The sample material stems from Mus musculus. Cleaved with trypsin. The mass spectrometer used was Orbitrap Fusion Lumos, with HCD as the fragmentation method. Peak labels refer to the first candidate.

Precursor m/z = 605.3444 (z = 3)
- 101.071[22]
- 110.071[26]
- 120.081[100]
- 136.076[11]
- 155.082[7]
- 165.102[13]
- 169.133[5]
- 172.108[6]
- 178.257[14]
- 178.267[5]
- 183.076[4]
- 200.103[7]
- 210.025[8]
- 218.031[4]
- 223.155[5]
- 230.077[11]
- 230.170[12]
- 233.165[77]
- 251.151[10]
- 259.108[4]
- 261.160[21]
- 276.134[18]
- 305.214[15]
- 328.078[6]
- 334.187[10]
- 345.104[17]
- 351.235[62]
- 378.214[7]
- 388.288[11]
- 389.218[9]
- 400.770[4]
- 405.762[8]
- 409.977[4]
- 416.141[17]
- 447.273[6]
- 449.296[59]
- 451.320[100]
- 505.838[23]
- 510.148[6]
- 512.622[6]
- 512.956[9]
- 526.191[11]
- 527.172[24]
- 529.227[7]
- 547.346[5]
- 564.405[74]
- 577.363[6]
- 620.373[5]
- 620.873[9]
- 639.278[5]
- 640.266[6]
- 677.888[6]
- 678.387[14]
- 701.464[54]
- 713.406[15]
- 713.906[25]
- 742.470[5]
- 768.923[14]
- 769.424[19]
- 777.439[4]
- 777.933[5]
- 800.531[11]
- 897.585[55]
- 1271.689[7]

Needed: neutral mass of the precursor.
Taking the proton mass 1.00728 off the m/z and then multiplying by 3 gives 1813.011 Da.

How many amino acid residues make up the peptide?
13 residues.

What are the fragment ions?
* 451.320 = y1
* 564.405 = y2
* 701.464 = y3
* 351.235 = y3^2
* 800.531 = y4
* 400.770 = y4^2
* 897.585 = y5
* 449.296 = y5^2
* 505.838 = y6^2
* 620.373 = y8^2
* 677.888 = y9^2
* 713.406 = y10^2
* 777.439 = y11^2
* 261.160 = b2
* 389.218 = b3
* 768.923 = y11-NH3^2
* 233.165 = a2
* 172.108 = int QA-CO
* 200.103 = int QA
* 223.155 = int HL-CO
* 230.077 = int DN
* 251.151 = int HL
* 276.134 = int FQ
* 334.187 = int PVH
* 345.104 = int DND
* 416.141 = int ADND
* 447.273 = int LPVH
* 101.071 = Q immonium
* 110.071 = H immonium
* 120.081 = F immonium
* 305.214 = whole tag
* 713.906 = y10^2+i
* 769.424 = y11-NH3^2+i

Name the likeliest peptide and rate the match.
1. LFQADNDLPVHLK(+304.21): very strong, 99%

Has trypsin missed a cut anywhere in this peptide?
No.

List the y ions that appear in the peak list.
y1, y2, y3, y4, y5, y6, y8, y9, y10 and y11.

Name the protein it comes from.
Cytochrome c oxidase subunit 7A1, mitochondrial (Cox7a1, P56392), residues 32 to 44.

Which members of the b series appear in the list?
b2 and b3.